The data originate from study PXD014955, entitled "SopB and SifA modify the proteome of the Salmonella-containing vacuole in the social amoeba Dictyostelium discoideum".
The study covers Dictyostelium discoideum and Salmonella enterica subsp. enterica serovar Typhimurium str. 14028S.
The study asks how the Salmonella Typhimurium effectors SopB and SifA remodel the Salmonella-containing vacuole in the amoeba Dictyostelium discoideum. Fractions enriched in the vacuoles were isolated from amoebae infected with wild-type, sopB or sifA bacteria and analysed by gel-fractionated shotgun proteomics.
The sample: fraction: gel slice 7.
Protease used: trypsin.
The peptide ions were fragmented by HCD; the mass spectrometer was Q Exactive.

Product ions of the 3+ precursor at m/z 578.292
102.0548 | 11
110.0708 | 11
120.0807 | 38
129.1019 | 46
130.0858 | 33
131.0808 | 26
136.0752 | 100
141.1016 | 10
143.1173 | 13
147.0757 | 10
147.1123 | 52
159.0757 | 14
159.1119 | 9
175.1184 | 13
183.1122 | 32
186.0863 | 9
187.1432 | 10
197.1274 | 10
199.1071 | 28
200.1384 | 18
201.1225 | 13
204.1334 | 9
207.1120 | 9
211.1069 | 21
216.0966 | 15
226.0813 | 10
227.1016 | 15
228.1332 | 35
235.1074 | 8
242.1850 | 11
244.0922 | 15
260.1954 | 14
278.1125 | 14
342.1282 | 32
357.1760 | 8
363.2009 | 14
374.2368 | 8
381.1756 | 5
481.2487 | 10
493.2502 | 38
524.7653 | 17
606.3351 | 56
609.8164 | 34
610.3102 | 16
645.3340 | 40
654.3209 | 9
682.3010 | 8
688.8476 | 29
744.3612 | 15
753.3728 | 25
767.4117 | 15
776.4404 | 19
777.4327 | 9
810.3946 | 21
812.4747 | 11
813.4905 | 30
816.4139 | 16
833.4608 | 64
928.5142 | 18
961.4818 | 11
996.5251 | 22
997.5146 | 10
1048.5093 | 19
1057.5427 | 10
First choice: LNESAGLSH[Carbamidomethyl]LC[Carbamidomethyl]SFIK (90%)
Mods: carbamidomethylation on H9 and carbamidomethylation on C11
Chemical formula: C75H121N21O24S
Matched intensity: 43%
Backbone bonds with an ion: 12 of 14
Protein: Probable cycloartenol-C-24-methyltransferase 1 (smt1, Q54I98)
Location: 153-167
Species: Dictyostelium discoideum
Fragment ions: 102.0548 is immonium E | 110.0708 is immonium H | 120.0807 is immonium F | 129.1019 is y1-H2O | 130.0858 is y1-NH3 | 147.1123 is y1 | 200.1384 is a2 | 204.1334 is y3 2+ | 211.1069 is b2-NH3 | 216.0966 is int. SAG | 228.1332 is b2 | 242.1850 is y2-H2O | 260.1954 is y2 | 357.1760 is b3 | 481.2487 is y7 2+ | 524.7653 is y8 2+ | 609.8164 is y10 2+ | 645.3340 is y11 2+ | 654.3209 is y5 | 688.8476 is y12 2+ | 744.3612 is y13-H2O 2+ | 753.3728 is y13 2+ | 767.4117 is y6 | 810.3946 is y14 2+ | 961.4818 is y7 | 1048.5093 is y8